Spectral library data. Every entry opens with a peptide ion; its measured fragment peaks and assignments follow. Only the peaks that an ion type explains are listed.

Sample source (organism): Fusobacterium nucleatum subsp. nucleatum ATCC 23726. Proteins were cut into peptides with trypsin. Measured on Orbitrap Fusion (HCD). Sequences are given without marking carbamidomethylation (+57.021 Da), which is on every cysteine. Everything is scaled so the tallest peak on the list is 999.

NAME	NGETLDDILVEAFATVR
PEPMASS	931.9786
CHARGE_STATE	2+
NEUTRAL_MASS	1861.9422
Peak m/z,norm. int.,assignment
155.05,46,b2-NH3
172.07,275,b2
175.12,182,y1
185.17,20,LV-CO internal
187.07,48,GE internal
187.14,84,TL-CO internal
197.13,25,TL-H2O internal
201.12,49,TV internal
213.09,65,ET-H2O internal
213.16,25,LV internal
215.14,77,TL internal
227.18,21,IL internal
229.12,57,LD internal
231.10,47,ET internal
257.16,24,y2-NH3
270.11,71,GET-H2O internal
274.19,48,y2
283.10,40,b3-H2O
284.09,132,b3-NH3
288.12,78,GET internal
300.16,29,VEA internal
301.12,343,b3
330.17,54,TLD internal
342.20,51,DIL internal
344.15,109,LDD internal
358.21,36,y3-NH3
375.24,89,y3
384.15,196,b4-H2O
385.14,124,b4-NH3
402.16,146,b4
413.24,22,LVEA internal
429.24,34,y4-NH3
441.27,32,DILV internal
445.19,106,TLDD internal
446.27,135,y4
457.23,57,LDDI internal
497.24,51,b5-H2O
498.22,62,b5-NH3
515.25,26,b5
593.34,161,y5
612.26,27,b6-H2O
613.25,39,b6-NH3
630.28,40,b6
664.38,399,y6
727.29,66,b7-H2O
728.28,42,b7-NH3
745.30,62,b7
775.41,47,y7-H2O
776.40,22,y7-NH3
793.42,599,y7
840.38,43,b8-H2O
841.37,26,b8-NH3
858.39,23,b8
892.49,695,y8
987.57,30,y9-H2O
1005.58,999,y9
1118.66,390,y10
1233.69,412,y11
1330.70,30,y12-H2O
1331.70,31,y12-NH3
1348.71,643,y12
1461.80,280,y13
1562.85,242,y14
$$$$
Probability: 0.99

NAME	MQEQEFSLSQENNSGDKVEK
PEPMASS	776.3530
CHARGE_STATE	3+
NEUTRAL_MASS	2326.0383
Peak m/z,norm. int.,assignment
243.08,472,b2-NH3
258.15,418,y2-H2O
260.11,999,b2
276.16,432,y2
375.23,273,y3
389.15,402,b3
503.32,472,y4
667.82,185,y12++
675.37,310,y6
762.40,453,y7
767.87,149,y14++
876.44,332,y8
990.49,522,y9
1102.50,231,y10-NH3
1119.53,508,y10
1230.56,273,y11-NH3
1247.59,217,y11
1317.60,228,y12-NH3
1334.62,681,y12
1534.74,250,y14
$$$$
Probability: 0.99